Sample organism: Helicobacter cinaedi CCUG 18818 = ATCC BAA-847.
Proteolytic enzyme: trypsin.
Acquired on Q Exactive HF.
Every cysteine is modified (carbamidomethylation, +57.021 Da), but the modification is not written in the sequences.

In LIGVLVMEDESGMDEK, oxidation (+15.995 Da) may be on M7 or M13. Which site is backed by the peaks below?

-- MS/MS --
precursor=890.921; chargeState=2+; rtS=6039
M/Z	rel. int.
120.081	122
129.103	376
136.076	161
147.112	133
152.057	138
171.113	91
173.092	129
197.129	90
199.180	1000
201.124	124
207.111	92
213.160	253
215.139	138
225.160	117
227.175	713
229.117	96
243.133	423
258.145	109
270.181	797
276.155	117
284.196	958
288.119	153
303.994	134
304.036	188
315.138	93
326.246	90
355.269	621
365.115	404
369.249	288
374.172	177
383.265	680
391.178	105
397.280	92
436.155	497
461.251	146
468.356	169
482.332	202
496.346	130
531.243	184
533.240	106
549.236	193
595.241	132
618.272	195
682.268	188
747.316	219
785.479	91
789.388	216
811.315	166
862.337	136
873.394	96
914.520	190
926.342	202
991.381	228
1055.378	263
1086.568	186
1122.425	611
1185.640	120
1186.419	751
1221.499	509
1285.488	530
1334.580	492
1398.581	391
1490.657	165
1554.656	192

Position of the modification: M13. Written out: LIGVLVMEDESGM[+15.9949]DEK. With the modification on M13 there is a fit to y6 at 682.268, y8 at 926.342 and y9 at 1055.378; with it on M7 there is not.

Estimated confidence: 99%
Peak assignments: 199.180 [a2] | 284.196 [b3] | 270.181 [internal-IGV] | 1186.419 [y10] | 227.175 [b2] | 383.265 [b4] | 355.269 [a4] | 1122.425 [y10-CH4SO] | 1285.488 [y11] | 1334.580 [y12-CH4SO] | 1398.581 [y12] | 129.103 [y1-H2O] | 369.249 [internal-GVLV] | 1055.378 [y9] | 991.381 [y9-CH4SO] | 747.316 [y7-CH4SO] | 926.342 [y8] | 618.272 [y6-CH4SO] | 1554.656 [y14] | 682.268 [y6] | 531.243 [y5-CH4SO] | 468.356 [a5] | 811.315 [y7] | 1490.657 [y14-CH4SO] | 862.337 [y8-CH4SO] | 147.112 [y1] | 595.241 [y5] | 496.346 [b5] | 276.155 [y2] | 258.145 [y2-H2O] | 391.178 [y3]